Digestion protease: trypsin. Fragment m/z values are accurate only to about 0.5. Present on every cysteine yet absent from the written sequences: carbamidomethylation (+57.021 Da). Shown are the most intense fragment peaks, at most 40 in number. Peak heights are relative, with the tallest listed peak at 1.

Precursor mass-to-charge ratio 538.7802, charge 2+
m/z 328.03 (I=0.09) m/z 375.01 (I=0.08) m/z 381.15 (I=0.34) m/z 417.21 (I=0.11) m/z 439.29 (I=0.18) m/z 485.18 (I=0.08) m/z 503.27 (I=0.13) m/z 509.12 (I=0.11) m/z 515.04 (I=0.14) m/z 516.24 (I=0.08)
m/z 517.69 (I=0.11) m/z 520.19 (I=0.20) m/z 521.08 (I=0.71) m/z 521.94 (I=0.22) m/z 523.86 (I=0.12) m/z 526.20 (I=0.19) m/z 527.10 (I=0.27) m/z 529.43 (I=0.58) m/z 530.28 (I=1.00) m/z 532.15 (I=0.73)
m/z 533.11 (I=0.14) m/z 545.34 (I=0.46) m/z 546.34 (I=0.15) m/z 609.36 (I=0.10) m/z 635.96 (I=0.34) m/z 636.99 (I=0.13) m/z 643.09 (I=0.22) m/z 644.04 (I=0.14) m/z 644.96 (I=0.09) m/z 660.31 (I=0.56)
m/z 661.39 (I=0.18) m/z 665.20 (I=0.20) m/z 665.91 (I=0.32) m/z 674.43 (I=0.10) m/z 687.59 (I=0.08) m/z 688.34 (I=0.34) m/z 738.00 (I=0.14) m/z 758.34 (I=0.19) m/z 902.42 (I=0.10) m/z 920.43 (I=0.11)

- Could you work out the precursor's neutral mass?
  The calculation (m/z − 1.00728) × 2 returns 1075.546 Da.

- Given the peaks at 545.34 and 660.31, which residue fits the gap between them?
  The spacing of 114.97 matches aspartate (D), whose residue mass is 115.03.

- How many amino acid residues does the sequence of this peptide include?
  Its length is 9 residues.

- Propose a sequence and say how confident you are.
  {"RMEDLLSGR": "confident, 99%"}

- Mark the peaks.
  545.34 y5
660.31 y6
920.43 y8
417.21 b3
532.15 b4
758.34 b6
902.42 b8
529.43 precursor-H2O²⁺
533.11 b4 isotope
546.34 y5 isotope
661.39 y6 isotope

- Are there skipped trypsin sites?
  1, on the C-terminal side of R1.

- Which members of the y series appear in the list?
  y5, y6 and y8.